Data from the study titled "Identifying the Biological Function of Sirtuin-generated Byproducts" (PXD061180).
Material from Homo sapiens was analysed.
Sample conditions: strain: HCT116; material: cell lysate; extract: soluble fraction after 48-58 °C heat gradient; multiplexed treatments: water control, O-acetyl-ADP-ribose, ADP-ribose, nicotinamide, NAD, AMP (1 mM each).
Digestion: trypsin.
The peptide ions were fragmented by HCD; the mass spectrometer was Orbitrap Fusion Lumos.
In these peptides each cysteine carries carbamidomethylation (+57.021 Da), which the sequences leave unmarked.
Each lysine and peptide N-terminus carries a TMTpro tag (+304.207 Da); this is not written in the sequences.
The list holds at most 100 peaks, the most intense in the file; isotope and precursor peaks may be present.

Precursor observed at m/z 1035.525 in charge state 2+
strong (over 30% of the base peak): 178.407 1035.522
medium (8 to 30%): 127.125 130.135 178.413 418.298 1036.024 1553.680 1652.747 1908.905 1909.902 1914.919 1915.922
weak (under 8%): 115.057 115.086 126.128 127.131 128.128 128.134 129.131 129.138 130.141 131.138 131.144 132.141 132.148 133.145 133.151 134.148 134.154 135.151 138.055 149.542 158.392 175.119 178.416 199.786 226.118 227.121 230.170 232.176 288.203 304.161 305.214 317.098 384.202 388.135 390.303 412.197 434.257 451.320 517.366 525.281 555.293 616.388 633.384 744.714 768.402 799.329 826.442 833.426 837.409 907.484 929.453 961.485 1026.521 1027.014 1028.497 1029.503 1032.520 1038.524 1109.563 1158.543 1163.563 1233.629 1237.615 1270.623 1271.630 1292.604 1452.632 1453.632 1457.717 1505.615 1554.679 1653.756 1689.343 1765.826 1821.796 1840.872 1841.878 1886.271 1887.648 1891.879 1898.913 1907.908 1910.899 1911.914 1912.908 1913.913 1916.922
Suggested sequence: LVTCEMAQGGGPATAFR (secure, 99%)
Mods: only the fixed ones
Theoretical neutral mass: 2069.0359 Da
Intensity explained: 50%
Bonds covered: 9 of 16
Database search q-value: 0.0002
Source protein: Integrin beta-4 (ITGB4, P16144)
Location: 1675-1691
Taxon: Homo sapiens
Observed mass: 2069.035 Da
Termini: one end was not made by the enzyme
Marked peaks: {"126.128": "reporter", "127.125": "reporter", "127.131": "reporter", "128.128": "reporter", "128.134": "reporter", "129.131": "reporter", "129.138": "reporter", "130.135": "reporter", "130.141": "reporter", "131.138": "reporter", "131.144": "reporter", "132.141": "reporter", "132.148": "reporter", "133.145": "reporter", "133.151": "reporter", "134.148": "reporter", "134.154": "reporter", "135.151": "reporter", "175.119": "y1", "226.118": "GPA internal", "227.121": "GPA internal iso1", "305.214": "cleaved tag", "390.303": "a1", "418.298": "b1", "517.366": "b2", "833.426": "y9", "907.484": "b5", "961.485": "y10", "1026.521": "p-H2O++", "1027.014": "p-H2O++ iso1", "1032.520": "y11", "1035.522": "p++", "1036.024": "p++ iso1", "1038.524": "b6", "1109.563": "b7", "1163.563": "y12", "1237.615": "b8", "1292.604": "y13", "1452.632": "y14", "1453.632": "y14 iso1", "1553.680": "y15", "1554.679": "y15 iso1", "1652.747": "y16", "1653.756": "y16 iso1"}